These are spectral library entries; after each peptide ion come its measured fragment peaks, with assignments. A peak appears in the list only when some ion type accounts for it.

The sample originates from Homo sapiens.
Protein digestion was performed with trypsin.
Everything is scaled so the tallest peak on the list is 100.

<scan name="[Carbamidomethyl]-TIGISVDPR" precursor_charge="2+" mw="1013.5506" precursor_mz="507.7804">
<mz>856.482 743.400 686.375 573.297 329.178 272.167 255.144 244.162</mz>
<y>12 100 8 22 24 98 4 29</y>
<label>"y8" "b7" "y6" "y5" "b3" "y2" "y2-NH3" "a2"</label>
</scan>
Certainty: probable

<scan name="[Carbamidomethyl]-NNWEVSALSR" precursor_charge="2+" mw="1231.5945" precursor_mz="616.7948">
<mz>1061.531 947.484 761.414 632.370 533.299 472.198 446.265 375.232 286.111</mz>
<y>33 76 65 84 100 12 29 12 23</y>
<label>"y9" "y8" "y7" "y6" "y5" "b3" "y4" "y3" "b2"</label>
</scan>
Certainty: probable